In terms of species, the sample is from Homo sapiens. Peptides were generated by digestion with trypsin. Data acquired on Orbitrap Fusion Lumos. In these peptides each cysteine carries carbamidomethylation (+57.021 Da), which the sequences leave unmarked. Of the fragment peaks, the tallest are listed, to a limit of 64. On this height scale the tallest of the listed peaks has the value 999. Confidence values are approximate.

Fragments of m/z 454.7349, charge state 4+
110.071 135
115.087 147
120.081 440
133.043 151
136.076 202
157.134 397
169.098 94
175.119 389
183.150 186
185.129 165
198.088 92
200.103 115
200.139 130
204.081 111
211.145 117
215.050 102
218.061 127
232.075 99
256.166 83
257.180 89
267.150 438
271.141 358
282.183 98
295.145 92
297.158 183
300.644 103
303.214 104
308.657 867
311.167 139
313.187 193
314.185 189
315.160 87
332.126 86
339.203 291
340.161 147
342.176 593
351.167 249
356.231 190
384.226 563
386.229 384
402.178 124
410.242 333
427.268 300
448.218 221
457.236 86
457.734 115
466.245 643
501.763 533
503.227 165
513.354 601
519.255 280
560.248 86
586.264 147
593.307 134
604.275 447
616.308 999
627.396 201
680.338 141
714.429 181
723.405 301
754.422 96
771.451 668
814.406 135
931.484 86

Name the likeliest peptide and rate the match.
TTHYTPLACGSNPLKR
Confidence in the match: very strong
Alternative assignments: none close

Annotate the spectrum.
110.071 = immonium H; 133.043 = immonium C(cam); 136.076 = immonium Y; 175.119 = y1; 200.139 = y3-NH3(2+); 257.180 = y4(2+); 282.183 = internal-PLA; 303.214 = y2; 311.167 = y8(3+); 340.161 = b3; 351.167 = b6(2+); 386.229 = y7(2+); 402.178 = internal-THY; 457.236 = y8-H2O(2+); 457.734 = y8-NH3(2+); 466.245 = y8(2+); 501.763 = y9(2+); 503.227 = b4; 513.354 = y4; 586.264 = b5-H2O; 604.275 = b5; 627.396 = y5; 714.429 = y6; 754.422 = y7-NH3; 771.451 = y7; 814.406 = b7; 931.484 = y8